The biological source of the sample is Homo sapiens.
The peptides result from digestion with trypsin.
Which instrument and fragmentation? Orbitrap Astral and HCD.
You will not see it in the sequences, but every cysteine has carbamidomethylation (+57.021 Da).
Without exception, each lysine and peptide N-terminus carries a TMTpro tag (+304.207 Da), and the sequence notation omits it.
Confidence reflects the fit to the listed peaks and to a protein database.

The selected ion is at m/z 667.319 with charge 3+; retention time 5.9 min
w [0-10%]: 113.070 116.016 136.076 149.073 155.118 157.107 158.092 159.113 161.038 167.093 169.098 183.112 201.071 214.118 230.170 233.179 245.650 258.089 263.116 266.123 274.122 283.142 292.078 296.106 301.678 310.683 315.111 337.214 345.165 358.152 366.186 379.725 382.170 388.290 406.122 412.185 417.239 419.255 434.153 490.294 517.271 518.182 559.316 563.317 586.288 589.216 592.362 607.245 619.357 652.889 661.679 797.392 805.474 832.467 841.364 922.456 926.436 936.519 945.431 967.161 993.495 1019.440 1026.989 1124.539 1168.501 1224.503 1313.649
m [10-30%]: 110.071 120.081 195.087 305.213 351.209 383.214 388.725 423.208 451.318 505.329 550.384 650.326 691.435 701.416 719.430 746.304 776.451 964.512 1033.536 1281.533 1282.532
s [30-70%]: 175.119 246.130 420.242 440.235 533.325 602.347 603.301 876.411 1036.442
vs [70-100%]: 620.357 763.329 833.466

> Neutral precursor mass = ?
That works out to 1998.935 Da: (m/z − 1.00728) × 3.

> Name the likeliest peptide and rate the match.
DISVGGMCICYGHAR
Confidence: very high

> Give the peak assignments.
* 763.329 = y6
* 620.357 = b3
* 833.466 = b6
* 602.347 = b3-H2O
* 420.242 = b1
* 175.119 = y1
* 1036.442 = y8
* 876.411 = y7
* 440.235 = y4
* 533.325 = b2
* 603.301 = y5
* 719.430 = b4
* 110.071 = immonium H
* 1282.532 = y11 isotope
* 776.451 = b5
* 1281.533 = y11
* 964.512 = b7
* 383.214 = y3
* 746.304 = y6-NH3
* 305.213 = tag ion
* 423.208 = y4-NH3
* 701.416 = b4-H2O
* 505.329 = a2
* 195.087 = GH internal
* 592.362 = a3
* 366.186 = y3-NH3
* 136.076 = immonium Y
* 1224.503 = y10
* 274.122 = CI internal
* 214.118 = VGG internal
* 292.078 = MC internal
* 1124.539 = b8
* 167.093 = GH-CO internal
* 158.092 = y1-NH3
* 157.107 = y1-H2O
* 936.519 = a7
* 358.152 = YGH internal
* 382.170 = y6++
* 406.122 = GGMC internal
* 434.153 = CIC internal
* 805.474 = a6
* 266.123 = GHA internal
* 518.182 = CYGH internal

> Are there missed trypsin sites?
None were missed.

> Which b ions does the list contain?
b1, b2, b3, b4, b5, b6, b7 and b8.